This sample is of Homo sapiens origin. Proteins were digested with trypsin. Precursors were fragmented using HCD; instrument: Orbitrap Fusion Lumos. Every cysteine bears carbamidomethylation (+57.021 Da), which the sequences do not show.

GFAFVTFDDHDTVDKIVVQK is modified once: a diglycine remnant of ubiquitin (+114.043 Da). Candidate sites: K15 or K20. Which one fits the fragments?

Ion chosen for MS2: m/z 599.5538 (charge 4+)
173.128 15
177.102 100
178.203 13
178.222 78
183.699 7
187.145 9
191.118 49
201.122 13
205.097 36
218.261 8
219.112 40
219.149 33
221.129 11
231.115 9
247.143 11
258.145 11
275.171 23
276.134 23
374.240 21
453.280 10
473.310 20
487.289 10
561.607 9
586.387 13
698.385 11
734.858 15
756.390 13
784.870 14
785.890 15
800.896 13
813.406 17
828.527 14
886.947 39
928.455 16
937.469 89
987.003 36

K15 fits y2 at 275.171, y3 at 374.240 and y4 at 473.310; the alternative, K20, fails to. K15 is the modified position, so the peptide reads GFAFVTFDDHDTVDK(+114.04)IVVQK.

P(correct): 99%
Fragment ions: y2 at 275.171 | y3 at 374.240 | y4 at 473.310 | y5 at 586.387 | y6 at 828.527 | y11^2 at 698.385 | y13^2 at 813.406 | y14^2 at 886.947 | y15^2 at 937.469 | y16^2 at 987.003 | b2 at 205.097 | b3 at 276.134 | y2-NH3 at 258.145 | y15-H2O^2 at 928.455 | a2 at 177.102 | VT-CO internal at 173.128 | FA-CO internal at 191.118 | VT internal at 201.122 | FA internal at 219.112 | FV-CO internal at 219.149 | FV internal at 247.143